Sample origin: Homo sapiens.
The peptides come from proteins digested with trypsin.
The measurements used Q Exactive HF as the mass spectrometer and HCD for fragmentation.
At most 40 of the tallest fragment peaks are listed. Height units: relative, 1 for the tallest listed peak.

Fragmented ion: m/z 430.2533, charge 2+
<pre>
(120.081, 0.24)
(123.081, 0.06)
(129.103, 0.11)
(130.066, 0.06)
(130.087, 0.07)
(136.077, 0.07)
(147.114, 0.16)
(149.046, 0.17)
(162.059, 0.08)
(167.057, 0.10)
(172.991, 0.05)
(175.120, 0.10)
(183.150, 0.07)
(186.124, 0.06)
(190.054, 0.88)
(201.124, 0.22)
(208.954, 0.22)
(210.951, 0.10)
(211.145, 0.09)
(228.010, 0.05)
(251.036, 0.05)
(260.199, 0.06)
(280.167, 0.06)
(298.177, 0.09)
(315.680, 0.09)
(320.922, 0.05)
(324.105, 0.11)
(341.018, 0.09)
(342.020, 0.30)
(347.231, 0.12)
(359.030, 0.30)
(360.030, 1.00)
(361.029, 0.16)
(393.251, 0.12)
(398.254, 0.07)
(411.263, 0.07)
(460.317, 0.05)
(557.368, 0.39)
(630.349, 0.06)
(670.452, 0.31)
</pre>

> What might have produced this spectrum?
[Acetyl]-M[Oxidation]LPLSIK
Probability: 99%

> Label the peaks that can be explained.
y1-H2O (129.10); y1-NH3 (130.09); y1 (147.11); a1 (162.06); b1 (190.05); y2 (260.20); internal PLS-H2O (280.17); internal PLS (298.18); y3 (347.23); prec-CH4SO 2+ (398.25); internal LPLS (411.26); y4 (460.32); y5 (557.37); y6 (670.45)

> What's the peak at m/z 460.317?
The ion observed at m/z 460.317 is y4. It represents the last 4 residues (LSIK), charge 1+.

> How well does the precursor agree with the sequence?
Theoretical m/z = 430.2515, thus error = +4.1 ppm.

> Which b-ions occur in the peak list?
b1.